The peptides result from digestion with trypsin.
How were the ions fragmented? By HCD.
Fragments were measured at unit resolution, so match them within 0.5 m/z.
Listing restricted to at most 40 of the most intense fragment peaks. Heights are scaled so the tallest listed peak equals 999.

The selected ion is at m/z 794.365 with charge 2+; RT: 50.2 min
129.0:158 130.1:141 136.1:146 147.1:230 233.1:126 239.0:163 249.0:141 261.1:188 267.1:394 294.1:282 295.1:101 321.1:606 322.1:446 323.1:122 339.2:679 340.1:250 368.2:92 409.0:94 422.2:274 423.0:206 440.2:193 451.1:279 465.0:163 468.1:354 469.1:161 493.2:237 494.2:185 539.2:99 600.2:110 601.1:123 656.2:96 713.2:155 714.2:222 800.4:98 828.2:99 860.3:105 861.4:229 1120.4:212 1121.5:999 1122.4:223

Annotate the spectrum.
147.1 y1 +K; 294.1 y2 +F; 422.2 y4 +GA; 493.2 y5 +A; 656.2 y6 +Y; 713.2 y7 +G; 860.3 y8 +F; 1120.4 y10 +PY; 339.2 b3 +SNH; 468.1 b4 +E; 129.0 y1-H2O; 321.1 b3-H2O; 451.1 b4-NH3; 440.2 a4; 136.1 imm. Y

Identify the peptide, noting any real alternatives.
1. SNHEPYFGYAGAFK, 0.99

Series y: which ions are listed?
y1, y2, y4, y5, y6, y7, y8 and y10.

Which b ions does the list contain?
b3 and b4.